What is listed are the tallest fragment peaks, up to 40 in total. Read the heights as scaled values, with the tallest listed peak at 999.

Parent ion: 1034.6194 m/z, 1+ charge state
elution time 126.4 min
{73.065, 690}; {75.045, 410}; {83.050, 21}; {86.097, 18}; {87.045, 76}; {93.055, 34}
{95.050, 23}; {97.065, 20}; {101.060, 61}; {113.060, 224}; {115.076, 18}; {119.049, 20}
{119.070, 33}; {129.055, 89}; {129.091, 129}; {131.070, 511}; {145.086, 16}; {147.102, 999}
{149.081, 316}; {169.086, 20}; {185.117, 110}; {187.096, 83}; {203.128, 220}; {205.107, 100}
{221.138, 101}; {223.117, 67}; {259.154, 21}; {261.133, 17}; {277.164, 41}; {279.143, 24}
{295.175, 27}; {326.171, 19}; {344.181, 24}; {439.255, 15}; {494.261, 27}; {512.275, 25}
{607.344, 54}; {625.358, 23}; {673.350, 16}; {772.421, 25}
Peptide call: LETLFSVLL 60%; something else 40%
Peaks accounted for:
86.097,imm(L/I)
344.181,b3
439.255,b4-H2O
673.350,b6-H2O
772.421,b7-H2O

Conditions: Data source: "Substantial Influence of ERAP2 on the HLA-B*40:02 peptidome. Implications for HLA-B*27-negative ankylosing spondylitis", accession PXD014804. Organism(s): Homo sapiens. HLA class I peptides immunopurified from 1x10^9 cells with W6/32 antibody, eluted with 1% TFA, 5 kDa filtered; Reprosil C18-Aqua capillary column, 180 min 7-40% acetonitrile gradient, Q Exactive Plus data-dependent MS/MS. The sample: strain: HMy2.C1R transfected with HLA-B*40:02; material: B lymphoblastoid cells; extract: HLA class I-bound peptides (W6/32 immunoaffinity, acid elution). The peptides were measured without protease digestion. Fragmentation method: HCD.